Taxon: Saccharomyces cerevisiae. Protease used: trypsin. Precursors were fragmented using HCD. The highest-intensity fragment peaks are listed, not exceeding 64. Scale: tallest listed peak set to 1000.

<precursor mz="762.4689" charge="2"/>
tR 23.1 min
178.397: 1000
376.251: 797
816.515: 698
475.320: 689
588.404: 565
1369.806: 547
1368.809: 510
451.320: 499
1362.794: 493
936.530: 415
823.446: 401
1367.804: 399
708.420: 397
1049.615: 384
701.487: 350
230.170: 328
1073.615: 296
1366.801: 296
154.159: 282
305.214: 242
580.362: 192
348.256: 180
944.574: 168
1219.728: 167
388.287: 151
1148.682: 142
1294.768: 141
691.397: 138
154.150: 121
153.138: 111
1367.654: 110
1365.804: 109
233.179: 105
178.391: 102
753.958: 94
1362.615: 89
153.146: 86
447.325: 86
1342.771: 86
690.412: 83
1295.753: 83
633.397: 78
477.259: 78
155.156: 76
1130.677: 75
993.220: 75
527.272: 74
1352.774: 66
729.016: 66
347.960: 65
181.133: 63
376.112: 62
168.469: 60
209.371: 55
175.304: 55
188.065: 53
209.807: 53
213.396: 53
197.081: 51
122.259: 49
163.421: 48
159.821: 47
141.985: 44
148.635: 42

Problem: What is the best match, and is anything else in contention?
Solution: [TMTpro]-AVILDQEK[TMTpro]
Chance of being right: 0.99

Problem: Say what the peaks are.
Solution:
intact tag 305.214
a1 348.256
b1 376.251
a2 447.325
y1 451.320
b2 475.320
y2 580.362
b3 588.404
y3-H2O 690.412
y3-NH3 691.397
b4 701.487
y3 708.420
prec-NH3(2+) 753.958
b5 816.515
y4 823.446
y5 936.530
b6 944.574
y6 1049.615
b7 1073.615
y7-H2O 1130.677
y7 1148.682

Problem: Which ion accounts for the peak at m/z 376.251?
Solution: What appears at m/z 376.251 is b1, namely the first residue (A), charge 1+.

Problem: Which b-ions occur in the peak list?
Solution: b1, b2, b3, b4, b5, b6 and b7.